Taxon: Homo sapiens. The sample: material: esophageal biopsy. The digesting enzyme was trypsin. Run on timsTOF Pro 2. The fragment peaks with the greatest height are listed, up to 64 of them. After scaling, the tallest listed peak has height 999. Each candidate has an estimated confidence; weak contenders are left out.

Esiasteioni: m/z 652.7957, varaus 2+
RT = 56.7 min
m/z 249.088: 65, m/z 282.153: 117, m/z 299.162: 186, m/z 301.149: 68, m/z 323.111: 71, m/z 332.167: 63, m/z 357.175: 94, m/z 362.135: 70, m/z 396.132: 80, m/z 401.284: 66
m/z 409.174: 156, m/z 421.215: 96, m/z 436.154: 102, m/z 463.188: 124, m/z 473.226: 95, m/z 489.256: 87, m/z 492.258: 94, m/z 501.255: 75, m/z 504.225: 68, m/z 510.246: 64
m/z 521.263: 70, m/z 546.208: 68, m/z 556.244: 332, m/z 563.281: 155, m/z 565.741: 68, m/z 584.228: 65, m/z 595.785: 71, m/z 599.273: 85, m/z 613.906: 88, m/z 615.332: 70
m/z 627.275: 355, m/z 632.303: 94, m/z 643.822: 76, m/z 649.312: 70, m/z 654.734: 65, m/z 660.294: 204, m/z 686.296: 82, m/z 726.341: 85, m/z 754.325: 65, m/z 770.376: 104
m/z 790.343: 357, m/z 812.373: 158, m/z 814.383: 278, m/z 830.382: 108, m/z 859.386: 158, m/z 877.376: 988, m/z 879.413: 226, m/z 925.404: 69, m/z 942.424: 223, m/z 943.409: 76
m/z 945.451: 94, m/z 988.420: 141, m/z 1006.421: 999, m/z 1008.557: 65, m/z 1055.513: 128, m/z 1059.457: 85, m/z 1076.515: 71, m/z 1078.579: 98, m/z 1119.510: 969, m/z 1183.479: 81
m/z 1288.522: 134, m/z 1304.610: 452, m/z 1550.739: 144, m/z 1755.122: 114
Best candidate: NALESYAFN[Deamidated]M[Oxidation]K 99%
Modified residues: deamidation on N9 and oxidation on M10 | Molecular formula: C57H85N13O20S | Mass error: +1.1 ppm | Matched intensity: 48% | Backbone bonds with an ion: 7 of 10 | Residues whose order the peaks leave open: N1-A2, N9-K11
Fragment assignments:
409.174	y3
556.244	y4
563.281	y5-CH4SO
627.275	y5
660.294	b6-H2O
726.341	y6-CH4SO
790.343	y6
877.376	y7
942.424	y8-CH4SO
988.420	y8-H2O
1006.421	y8
1119.510	y9